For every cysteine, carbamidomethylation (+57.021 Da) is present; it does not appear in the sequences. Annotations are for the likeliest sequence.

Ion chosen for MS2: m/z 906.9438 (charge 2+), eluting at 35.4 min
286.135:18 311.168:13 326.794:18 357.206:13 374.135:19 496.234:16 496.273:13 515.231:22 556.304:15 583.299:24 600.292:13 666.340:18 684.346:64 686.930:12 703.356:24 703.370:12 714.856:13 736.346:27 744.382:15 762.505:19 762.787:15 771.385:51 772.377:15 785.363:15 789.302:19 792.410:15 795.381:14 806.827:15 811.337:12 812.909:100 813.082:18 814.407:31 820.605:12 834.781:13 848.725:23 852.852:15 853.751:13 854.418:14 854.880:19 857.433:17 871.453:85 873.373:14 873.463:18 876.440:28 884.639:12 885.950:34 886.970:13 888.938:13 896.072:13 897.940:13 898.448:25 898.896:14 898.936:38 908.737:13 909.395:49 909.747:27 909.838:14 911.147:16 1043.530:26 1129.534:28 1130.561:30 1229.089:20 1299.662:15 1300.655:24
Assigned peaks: 286.135 [b3] | 496.234 [b5-H2O] | 496.273 [int(PVEGL)] | 666.340 [b7-H2O] | 684.346 [b7] | 703.370 [y5] | 714.856 [y13(2+)] | 771.385 [b8] | 812.909 [y15(2+)] | 854.418 [y7-NH3] | 871.453 [y7] | 897.940 [precursor-H2O(2+)] | 898.448 [precursor-NH3(2+)] | 1129.534 [y10] | 1299.662 [y12] | 1300.655 [y12+i]
Interpretation: TSPVEGLSGNPADLEK[+43.0058]R (80%)

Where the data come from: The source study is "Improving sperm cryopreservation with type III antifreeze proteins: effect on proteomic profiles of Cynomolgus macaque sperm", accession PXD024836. Conditions of this sample: organism: Macaca fascicularis; material: sperm. Peptides were produced with trypsin as the protease. The measurements were made on timsTOF Pro.